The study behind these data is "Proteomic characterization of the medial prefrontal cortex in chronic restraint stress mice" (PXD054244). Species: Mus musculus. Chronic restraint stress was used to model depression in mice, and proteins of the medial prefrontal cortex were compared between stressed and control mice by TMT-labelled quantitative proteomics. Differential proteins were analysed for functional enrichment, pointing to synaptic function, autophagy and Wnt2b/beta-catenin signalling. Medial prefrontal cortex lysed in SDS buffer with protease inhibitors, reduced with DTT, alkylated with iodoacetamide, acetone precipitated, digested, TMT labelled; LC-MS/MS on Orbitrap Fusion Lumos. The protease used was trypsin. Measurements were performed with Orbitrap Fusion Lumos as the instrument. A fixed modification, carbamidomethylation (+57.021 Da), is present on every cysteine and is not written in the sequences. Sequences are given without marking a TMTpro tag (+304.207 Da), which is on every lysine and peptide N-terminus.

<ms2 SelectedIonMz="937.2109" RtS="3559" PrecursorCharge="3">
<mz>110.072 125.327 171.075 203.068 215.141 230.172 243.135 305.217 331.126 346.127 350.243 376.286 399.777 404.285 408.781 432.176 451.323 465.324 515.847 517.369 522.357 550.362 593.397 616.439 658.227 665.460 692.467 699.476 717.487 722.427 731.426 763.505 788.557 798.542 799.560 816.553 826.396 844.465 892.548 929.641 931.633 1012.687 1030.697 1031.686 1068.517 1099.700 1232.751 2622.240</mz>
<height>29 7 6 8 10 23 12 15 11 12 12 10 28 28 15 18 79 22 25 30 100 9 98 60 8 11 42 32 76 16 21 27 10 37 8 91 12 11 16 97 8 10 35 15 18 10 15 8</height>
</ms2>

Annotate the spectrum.
y1 +K at 451.32; y2 +A at 522.36; y3 +A at 593.40; y4 +V at 692.47; y5 +A at 763.51; y6 +E at 892.55; b1 +V at 404.29; b2 +L at 517.37; b3 +V at 616.44; b4 +T at 717.49; b5 +V at 816.55; b6 +L at 929.64; b7 +T at 1030.70; b9 +SD at 1232.75; b4-18 at 699.48; b5-18 at 798.54; b7-18 at 1012.69; a1 at 376.29; a5 at 788.56; int(SD) at 203.07; int(LT) at 215.14; int(LE) at 243.14; int(SDQ) at 331.13; int(TED) at 346.13; int(TSDQ) at 432.18; intact tag at 305.22

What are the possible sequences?
VLVTVLTSDQTEDVLEAVAAK
Estimated confidence: confident, 99%

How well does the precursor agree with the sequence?
The theoretical value, m/z 937.2067, yields a relative error of +4.5 ppm.

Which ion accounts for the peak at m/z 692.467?
The peak at m/z 692.467 is the ion y4, which here means the last 4 residues (VAAK), charge 1+.